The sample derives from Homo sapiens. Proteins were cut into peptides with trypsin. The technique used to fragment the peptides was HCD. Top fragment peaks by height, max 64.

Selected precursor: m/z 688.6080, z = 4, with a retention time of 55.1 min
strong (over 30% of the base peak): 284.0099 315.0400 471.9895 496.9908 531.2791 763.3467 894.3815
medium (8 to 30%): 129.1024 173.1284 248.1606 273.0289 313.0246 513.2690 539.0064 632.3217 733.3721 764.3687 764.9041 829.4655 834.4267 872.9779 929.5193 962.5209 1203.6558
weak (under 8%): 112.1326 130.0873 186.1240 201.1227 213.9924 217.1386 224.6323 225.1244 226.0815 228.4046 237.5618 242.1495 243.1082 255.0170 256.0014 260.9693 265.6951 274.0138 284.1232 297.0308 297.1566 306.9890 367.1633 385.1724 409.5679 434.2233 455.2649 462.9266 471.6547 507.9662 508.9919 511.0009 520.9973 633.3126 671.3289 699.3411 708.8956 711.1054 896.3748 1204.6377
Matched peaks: {"y2 +TK": 248.1606, "y4 +GE": 434.2233, "y5 +P": 531.2791, "y6 +T": 632.3217, "y7 +T": 733.3721, "y8 +T": 834.4267, "y9 +K": 962.5209, "y11 +IQ": 1203.6558, "y13 2+ +NV": 708.8956, "y15 2+ +LQ": 829.4655, "y16 2+ +S": 872.9779, "y17 2+ +L": 929.5193, "b7": 763.3467, "b8 +M": 894.3815, "y1-H2O": 129.1024, "y1-NH3": 130.0873, "y5-H2O": 513.2690, "PGE internal": 284.1232, "TPGE internal": 385.1724, "LQNV internal": 455.2649}
Candidates:
#1 M[Oxidation]KGELGMMLSLQNVIQKTTTPGETK [0.50]
#2 MKGELGM[Oxidation]MLSLQNVIQKTTTPGETK [0.45]
Same sequence; the site is what is uncertain.
From protein: Armadillo repeat-containing protein 1 (ARMC1, Q9NVT9)
Protein positions: 76-100
Protein's organism: Homo sapiens
Precursor neutral mass: 2750.403 Da